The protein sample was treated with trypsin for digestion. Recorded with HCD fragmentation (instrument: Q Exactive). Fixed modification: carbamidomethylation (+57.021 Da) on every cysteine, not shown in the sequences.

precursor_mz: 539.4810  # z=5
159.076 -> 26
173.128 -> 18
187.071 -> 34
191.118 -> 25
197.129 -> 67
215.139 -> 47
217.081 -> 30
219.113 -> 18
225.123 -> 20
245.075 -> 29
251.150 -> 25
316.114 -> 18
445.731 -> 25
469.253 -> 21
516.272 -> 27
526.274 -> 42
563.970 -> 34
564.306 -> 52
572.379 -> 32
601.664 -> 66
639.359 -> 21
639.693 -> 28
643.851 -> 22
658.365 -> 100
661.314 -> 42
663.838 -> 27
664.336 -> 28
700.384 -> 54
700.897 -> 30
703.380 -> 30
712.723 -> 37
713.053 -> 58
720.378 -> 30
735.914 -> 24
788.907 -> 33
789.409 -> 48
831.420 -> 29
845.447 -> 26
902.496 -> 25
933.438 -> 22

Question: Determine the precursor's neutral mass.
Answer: Mass (neutral) 2692.369 Da, computed as (m/z − 1.00728) × 5.

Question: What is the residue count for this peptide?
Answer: Residue count: 23.

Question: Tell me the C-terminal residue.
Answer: Arginine [R].

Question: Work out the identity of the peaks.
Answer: [(661.314, "y5"), (789.409, "y6"), (445.731, "y7 2+"), (663.838, "y11 2+"), (720.378, "y12 2+"), (788.907, "y13 2+"), (526.274, "y13 3+"), (845.447, "y14 2+"), (563.970, "y14 3+"), (601.664, "y15 3+"), (639.359, "y16 3+"), (658.365, "y17 3+"), (712.723, "y18 3+"), (225.123, "b2-H2O"), (215.139, "a2"), (159.076, "internal AD-CO"), (187.071, "internal AD"), (217.081, "internal DE-CO"), (245.075, "internal DE"), (251.150, "internal LH"), (316.114, "internal ADE"), (564.306, "y14 3+ M+1"), (639.693, "y16 3+ M+1"), (664.336, "y11 2+ M+1"), (713.053, "y18 3+ M+1")]

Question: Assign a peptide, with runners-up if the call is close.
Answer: ELADEYGLLLHIHVAETKEEVER (prob. 0.99)

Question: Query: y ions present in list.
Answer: y5, y6, y7, y11, y12, y13, y14, y15, y16, y17 and y18.

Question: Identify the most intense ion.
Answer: At m/z 658.365: y17 3+, corresponding to the last 17 residues (GLLLHIHVAETKEEVER), charge 3+.

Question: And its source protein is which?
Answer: 5-methylthioadenosine/S-adenosylhomocysteine deaminase (mtaD, O66851), residues 196 to 218.

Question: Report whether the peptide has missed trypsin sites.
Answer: The chain stayed uncut after K18, which makes 1.